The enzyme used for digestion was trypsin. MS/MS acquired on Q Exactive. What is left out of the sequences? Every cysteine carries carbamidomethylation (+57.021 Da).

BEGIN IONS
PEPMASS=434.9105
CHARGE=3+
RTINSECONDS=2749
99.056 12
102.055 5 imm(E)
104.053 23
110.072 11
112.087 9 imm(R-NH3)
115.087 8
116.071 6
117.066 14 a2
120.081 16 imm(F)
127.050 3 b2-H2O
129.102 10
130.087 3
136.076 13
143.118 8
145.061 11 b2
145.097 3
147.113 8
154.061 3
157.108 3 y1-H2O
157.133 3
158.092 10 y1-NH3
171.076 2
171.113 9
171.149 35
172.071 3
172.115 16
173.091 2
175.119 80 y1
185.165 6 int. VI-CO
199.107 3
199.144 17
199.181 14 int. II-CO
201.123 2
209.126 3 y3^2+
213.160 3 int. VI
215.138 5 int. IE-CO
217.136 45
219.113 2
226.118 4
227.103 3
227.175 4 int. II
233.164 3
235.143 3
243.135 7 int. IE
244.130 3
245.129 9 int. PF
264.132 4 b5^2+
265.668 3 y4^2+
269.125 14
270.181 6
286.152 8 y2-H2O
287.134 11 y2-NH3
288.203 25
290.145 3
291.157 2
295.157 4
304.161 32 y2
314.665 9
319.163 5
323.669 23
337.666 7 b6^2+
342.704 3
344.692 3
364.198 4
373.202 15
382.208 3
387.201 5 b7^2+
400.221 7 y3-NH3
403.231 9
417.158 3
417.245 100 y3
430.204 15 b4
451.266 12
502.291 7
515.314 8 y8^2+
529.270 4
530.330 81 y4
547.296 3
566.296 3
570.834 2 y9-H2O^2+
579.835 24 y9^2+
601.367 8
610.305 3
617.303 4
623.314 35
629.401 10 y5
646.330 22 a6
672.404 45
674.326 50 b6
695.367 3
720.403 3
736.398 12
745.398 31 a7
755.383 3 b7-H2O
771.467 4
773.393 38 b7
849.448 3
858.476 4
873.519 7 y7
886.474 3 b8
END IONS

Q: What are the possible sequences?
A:
#1 GSERPFVIIER - 99%
Likely co-fragmented peptide: VVAVVDLR (2+), giving b2 199.14, b3 270.18, y2 288.20, y3 403.23, y5 601.37, y6 672.40, y7 771.47